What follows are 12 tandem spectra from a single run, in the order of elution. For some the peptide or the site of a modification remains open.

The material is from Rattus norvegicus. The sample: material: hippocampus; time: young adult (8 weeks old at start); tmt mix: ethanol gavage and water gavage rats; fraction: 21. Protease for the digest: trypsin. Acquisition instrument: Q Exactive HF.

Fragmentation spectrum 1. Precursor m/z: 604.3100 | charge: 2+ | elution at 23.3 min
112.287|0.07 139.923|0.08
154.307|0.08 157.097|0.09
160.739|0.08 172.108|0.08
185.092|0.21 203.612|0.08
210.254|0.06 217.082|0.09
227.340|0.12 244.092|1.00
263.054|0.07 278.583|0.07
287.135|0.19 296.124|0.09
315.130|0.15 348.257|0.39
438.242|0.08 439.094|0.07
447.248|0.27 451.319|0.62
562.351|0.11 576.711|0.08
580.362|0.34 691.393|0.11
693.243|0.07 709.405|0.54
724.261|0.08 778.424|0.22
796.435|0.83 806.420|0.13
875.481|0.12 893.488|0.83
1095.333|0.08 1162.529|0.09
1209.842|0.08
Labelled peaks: b3 (244.092), y5 (893.488), y4 (796.435), y1 (451.319), y3 (709.405), y2 (580.362), y5 2+ (447.248), y4-H2O (778.424), int PS (185.092), a4 (287.135), b4 (315.130), y5-H2O (875.481), y3-H2O (691.393), y2-H2O (562.351), int PS-CO (157.097), int SE (217.082), y5-H2O 2+ (438.242)
Candidate: AGDAPSEEK[+304.2071]
Assignment confidence: very strong
Calculated mass: 1206.6053 Da
Mass error: +0.1 ppm
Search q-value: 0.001
Observed mass: 1206.605 Da

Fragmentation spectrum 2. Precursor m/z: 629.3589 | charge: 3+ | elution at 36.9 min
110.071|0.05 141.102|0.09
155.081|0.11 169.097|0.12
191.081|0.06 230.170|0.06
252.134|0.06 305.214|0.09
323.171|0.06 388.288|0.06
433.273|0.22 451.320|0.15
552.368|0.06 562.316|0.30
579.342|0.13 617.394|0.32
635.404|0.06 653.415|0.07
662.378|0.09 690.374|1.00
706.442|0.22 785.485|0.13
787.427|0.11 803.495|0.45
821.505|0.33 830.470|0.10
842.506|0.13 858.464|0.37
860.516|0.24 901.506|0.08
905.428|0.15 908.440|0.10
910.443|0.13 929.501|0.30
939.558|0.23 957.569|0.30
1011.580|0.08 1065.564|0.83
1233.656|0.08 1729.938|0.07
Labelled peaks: no assignments
Candidate: unknown
Observed mass: 1885.055 Da

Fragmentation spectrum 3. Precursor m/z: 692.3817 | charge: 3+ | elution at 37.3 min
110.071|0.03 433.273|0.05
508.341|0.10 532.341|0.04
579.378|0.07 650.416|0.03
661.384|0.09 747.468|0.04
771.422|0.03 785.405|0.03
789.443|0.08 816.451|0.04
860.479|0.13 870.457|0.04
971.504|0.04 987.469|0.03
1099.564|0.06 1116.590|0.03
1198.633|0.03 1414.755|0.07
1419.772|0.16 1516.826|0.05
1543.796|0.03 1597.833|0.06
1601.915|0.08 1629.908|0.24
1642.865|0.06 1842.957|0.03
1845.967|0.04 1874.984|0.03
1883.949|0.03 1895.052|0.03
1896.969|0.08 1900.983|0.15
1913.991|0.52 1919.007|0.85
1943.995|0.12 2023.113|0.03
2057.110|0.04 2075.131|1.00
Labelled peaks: p (2075.131), b5 (860.479), b3 (661.384), b4 (789.443), y13 (1414.755), y10-NH3 (1099.564), y15 (1642.865), b1 (433.273), b2 (532.341), y9-NH3 (971.504), y8-NH3 (870.457), y7 (816.451), y14 (1543.796), y10 (1116.590), y11-NH3 (1198.633)
Candidate: [+304.2071]-QVEQAVQTAPYR[+14.0157]GGPR
Assignment confidence: moderate
Lower-ranked matches: [+304.2071]-QVEQAVQTAPYRGGPR[+14.0157] (very weak)
Localization is not certain.
Observed mass: 2074.123 Da

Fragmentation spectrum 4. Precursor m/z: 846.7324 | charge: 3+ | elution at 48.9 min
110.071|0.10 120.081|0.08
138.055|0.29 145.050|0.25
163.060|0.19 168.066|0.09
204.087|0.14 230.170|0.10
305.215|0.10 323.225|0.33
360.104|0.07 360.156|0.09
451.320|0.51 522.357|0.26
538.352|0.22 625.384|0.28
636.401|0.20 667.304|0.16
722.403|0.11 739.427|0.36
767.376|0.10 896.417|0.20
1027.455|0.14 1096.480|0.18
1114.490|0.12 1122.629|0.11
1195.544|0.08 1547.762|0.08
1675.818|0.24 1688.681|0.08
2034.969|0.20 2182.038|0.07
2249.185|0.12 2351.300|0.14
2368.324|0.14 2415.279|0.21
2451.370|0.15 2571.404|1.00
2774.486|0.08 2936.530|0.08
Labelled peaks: y1 (451.320), y4 (739.427), y3 (625.384), y2 (538.352), b6 (667.304), y4-NH3 (722.403), immonium H (110.071), tag ion (305.215), int DDE (360.104)
Candidate: TEAVHEVEMSVDDEDINSSK[+304.2071]
Assignment confidence: strong
Calculated mass: 2537.1764 Da
Mass error: -0.4 ppm
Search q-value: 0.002
Observed mass: 2537.175 Da

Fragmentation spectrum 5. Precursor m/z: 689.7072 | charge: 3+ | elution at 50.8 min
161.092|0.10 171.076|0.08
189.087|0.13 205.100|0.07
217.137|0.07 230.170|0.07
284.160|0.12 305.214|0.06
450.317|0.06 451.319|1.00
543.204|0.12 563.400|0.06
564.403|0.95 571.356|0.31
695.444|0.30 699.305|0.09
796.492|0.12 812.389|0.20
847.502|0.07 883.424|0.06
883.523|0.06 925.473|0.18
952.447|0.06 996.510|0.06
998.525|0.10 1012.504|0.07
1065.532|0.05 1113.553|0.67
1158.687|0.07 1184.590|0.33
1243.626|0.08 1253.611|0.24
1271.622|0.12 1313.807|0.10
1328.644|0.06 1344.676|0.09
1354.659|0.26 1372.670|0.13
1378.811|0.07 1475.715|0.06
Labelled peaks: y1 (451.319), y2 (564.403), b11 (1113.553), b12 (1184.590), b5 (571.356), y3 (695.444), b14-H2O (1354.659), b13-H2O (1253.611), b2 (189.087), b14 (1372.670), b13 (1271.622), int PGGSED (543.204), y4 (796.492), b3-H2O (284.160), b10 (998.525), a2 (161.092), a14 (1344.676), b2-H2O (171.076), a13 (1243.626), y5 (883.523), tag ion (305.214)
Candidate: TSILRPGGSEDASTMLK[+304.2071]
Assignment confidence: very strong
Calculated mass: 2066.1002 Da
Mass error: -0.2 ppm
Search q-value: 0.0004
Observed mass: 2066.100 Da

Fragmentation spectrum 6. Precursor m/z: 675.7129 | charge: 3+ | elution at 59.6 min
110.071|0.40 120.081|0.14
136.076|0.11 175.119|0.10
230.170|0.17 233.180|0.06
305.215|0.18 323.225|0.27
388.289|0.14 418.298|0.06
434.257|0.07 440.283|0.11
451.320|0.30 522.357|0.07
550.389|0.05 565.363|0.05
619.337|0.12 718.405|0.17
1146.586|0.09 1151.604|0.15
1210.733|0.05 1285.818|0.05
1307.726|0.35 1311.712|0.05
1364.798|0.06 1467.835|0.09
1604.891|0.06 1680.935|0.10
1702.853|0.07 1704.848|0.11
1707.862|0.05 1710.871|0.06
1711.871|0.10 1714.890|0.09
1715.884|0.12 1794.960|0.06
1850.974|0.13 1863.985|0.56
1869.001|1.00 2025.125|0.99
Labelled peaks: p (2025.125), y10 (1307.726), y1 (451.320), tag ion (305.215), b4 (718.405), b3 (619.337), b1 (434.257), y2 (565.363)
Candidate: [+304.2071]-ENAVPGPEGVAINK[+304.2071], carrying a sodium ion in place of a proton (+21.982 Da) at an undetermined site
Assignment confidence: weak
Observed mass: 2024.117 Da

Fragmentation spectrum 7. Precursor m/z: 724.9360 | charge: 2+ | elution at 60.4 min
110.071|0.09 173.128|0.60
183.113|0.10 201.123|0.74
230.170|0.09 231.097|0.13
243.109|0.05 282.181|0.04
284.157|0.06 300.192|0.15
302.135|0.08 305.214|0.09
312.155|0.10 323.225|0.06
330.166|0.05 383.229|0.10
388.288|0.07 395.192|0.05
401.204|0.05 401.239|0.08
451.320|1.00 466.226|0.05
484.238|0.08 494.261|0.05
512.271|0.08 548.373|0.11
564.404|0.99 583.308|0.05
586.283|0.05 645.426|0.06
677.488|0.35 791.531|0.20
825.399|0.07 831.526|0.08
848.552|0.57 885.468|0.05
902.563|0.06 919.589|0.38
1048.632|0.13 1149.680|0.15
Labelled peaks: y1 (451.320), y2 (564.404), b2 (201.123), a2 (173.128), y5 (848.552), y6 (919.589), y3 (677.488), y4 (791.531), b3 (300.192), y8 (1149.680), int TE (231.097), y7 (1048.632), int VTE-H2O (312.155), b2-H2O (183.113), b4-H2O (383.229), tag ion (305.214), int TEA (302.135), b5-H2O (512.271), y5-NH3 (831.526), b4 (401.239), y6-NH3 (902.563), int VTE (330.166), b6-H2O (583.308), int AGN (243.109), int VTEA (401.204), b9 (885.468), b3-H2O (282.181)
Candidate: TVVTEAGNLLK[+304.2071]
Assignment confidence: very strong
Calculated mass: 1447.8571 Da
Mass error: +0.3 ppm
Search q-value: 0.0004
Observed mass: 1447.857 Da

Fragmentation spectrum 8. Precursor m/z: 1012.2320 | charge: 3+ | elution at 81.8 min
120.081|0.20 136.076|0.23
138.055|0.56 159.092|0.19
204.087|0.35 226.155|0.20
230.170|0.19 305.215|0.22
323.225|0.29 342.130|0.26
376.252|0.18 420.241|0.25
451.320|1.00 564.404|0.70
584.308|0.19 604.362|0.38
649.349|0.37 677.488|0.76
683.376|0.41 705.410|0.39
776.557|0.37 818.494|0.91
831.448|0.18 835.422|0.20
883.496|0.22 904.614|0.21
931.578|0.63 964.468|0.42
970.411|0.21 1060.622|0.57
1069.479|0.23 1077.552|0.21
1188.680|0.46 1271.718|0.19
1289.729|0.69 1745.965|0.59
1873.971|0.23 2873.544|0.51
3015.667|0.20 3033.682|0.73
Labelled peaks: y1 (451.320), y3 (677.488), y2 (564.404), y4 (776.557), b14 (1873.971), tag ion (305.215), y5 (904.614)
Candidate: ALDTLLEQTPK[+304.2071]EDDEQQVIIK[+304.2071]
Assignment confidence: strong
Calculated mass: 3033.6731 Da
Mass error: +0.4 ppm
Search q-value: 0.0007
Observed mass: 3033.674 Da

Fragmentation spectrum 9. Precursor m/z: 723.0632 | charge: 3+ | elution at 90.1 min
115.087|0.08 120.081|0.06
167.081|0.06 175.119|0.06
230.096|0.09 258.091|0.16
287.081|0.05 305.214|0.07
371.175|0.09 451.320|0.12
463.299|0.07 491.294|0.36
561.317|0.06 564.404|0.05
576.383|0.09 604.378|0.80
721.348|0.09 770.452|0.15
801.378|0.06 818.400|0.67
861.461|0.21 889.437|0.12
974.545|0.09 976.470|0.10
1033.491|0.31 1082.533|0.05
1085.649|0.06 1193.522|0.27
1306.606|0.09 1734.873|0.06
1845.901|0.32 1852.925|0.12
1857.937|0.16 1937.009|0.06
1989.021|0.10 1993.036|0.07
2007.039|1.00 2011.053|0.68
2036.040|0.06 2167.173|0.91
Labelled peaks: p (2167.173), y1 (451.320), tag ion (305.214), immonium F (120.081), y7 (1085.649), y2 (564.404), b7 (1082.533)
Candidate: [+304.2071]-SGFIEEDELGSILK[+304.2071] with a sodium ion in place of a proton (+21.982 Da); the site is not settled
Assignment confidence: very weak
Observed mass: 2166.168 Da

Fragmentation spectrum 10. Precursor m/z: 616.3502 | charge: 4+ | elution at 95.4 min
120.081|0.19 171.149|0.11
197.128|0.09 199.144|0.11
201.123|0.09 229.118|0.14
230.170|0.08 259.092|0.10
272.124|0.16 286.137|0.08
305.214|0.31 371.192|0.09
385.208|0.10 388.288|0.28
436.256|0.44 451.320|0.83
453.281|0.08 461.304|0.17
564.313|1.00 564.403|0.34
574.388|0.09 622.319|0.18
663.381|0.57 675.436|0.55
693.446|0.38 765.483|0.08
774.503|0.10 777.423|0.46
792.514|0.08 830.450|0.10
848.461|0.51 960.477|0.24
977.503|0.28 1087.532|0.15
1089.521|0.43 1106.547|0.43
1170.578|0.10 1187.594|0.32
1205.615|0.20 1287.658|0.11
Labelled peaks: b2 (564.313), y1 (451.320), b3 (663.381), y3-H2O (675.436), b5 (848.461), b4 (777.423), b1 (436.256), b7 (1106.547), b7-NH3 (1089.521), y3 (693.446), y2 (564.403), b8-H2O (1187.594), tag ion (305.214), b6 (977.503), b6-NH3 (960.477), b8 (1205.615), int EV (229.118), int VV (199.144), int VV-CO (171.149), b9-NH3 (1287.658), y4-H2O (774.503), int EE (259.092), b5-H2O (830.450), int EV-CO (201.123), y4 (792.514)
Candidate: [+304.2071]-MQVNAEEVVVGD[-18.0106]LVEIK[+304.2071]
Assignment confidence: moderate
Observed mass: 2461.372 Da

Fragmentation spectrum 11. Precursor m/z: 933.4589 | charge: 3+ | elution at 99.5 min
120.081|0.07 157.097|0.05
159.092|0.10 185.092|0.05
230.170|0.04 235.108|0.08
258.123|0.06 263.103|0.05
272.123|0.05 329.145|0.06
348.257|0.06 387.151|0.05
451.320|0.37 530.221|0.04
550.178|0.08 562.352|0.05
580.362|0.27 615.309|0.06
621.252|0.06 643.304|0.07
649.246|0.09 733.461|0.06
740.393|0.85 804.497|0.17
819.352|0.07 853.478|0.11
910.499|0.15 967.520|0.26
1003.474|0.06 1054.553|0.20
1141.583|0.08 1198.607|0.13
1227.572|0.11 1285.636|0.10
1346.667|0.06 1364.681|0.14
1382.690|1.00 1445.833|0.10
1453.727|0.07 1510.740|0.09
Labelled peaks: y11 (1382.690), y3 (740.393), y1 (451.320), y2 (580.362), y6 (967.520), y7 (1054.553), y5 (910.499), y11-H2O (1364.681), y9 (1198.607), y4 (853.478), immonium W (159.092), y10 (1285.636), b6 (649.246), y13 (1510.740), y8 (1141.583), b5 (550.178), a2 (235.108), immonium F (120.081), y12 (1453.727), b8 (819.352), b10 (1003.474), int AW (258.123), int PSGS (329.145), a6 (621.252), b2 (263.103), int GV (157.097), int DGV (272.123), int PS (185.092), int DDGV (387.151), y2-H2O (562.352)
Candidate: DFDDGVLGLAWVGAPSGSSGGIC[+57.0215]EK[+304.2071]
Assignment confidence: very strong
Calculated mass: 2797.3554 Da
Mass error: -0.2 ppm
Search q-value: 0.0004
Observed mass: 2797.355 Da

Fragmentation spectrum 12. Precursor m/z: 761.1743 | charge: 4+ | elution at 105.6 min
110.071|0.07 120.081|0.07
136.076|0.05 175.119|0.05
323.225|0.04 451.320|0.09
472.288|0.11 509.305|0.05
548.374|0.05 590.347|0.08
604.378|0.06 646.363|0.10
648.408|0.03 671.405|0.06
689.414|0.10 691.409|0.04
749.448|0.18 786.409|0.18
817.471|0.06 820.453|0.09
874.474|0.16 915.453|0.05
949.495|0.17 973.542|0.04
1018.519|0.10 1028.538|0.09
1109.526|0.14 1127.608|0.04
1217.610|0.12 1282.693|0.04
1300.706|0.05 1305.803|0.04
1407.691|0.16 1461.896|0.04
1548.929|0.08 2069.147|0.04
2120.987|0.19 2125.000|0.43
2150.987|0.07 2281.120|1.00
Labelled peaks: y7 (786.409), b4 (689.414), y9 (1028.538), b3 (590.347), b4-H2O (671.405), b5 (817.471), y8 (915.453), y1 (175.119), b10-H2O (1300.706), y10 (1127.608)
Candidate: [+304.2071]-N[+0.9840]GIVQTGELTVVLDGLVIEPEAVTNR
Assignment confidence: strong
Calculated mass: 3040.6617 Da
Mass error: +2.1 ppm
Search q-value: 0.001
Observed mass: 3040.668 Da